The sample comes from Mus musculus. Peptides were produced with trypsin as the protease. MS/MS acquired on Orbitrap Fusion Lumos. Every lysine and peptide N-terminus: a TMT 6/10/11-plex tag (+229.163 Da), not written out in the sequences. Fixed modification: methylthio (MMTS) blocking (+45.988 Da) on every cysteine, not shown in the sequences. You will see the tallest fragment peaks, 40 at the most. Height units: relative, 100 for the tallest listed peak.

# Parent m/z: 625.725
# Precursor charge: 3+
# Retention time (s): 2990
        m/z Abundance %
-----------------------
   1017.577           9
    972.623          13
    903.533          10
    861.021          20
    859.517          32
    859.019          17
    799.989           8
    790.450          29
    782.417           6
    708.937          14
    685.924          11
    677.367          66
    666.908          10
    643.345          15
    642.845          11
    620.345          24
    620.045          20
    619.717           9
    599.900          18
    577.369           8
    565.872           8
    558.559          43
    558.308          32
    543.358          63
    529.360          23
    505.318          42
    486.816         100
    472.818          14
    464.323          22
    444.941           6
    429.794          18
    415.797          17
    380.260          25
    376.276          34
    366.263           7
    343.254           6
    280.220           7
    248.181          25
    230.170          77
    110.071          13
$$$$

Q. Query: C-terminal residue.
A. K = lysine.

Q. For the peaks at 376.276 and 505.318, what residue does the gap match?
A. The residue matching the gap of 129.042 is glutamate (E), residue mass 129.043.

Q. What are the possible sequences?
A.
  KATVNLLGDEK [high]

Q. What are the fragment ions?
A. cleaved tag 230.170; y1 376.276; b3(2+) 380.260; b4(2+) 429.794; b5(2+) 486.816; y2 505.318; b6(2+) 543.358; b7(2+) 599.900; precursor-H2O(3+) 619.717; precursor-NH3(3+) 620.045; y3 620.345; y4 677.367; b9(2+) 685.924; y5 790.450; y6 903.533; b5 972.623; y7 1017.577

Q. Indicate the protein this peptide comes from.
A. Receptor expression-enhancing protein (Reep5, G3X8R0), residues 176 to 186.

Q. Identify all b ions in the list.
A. b3, b4, b5, b6, b7 and b9.

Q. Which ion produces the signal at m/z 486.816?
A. You are looking at b5(2+) at m/z 486.816, which corresponds to the first 5 residues (KATVN), charge 2+.

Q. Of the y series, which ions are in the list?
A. y1, y2, y3, y4, y5, y6 and y7.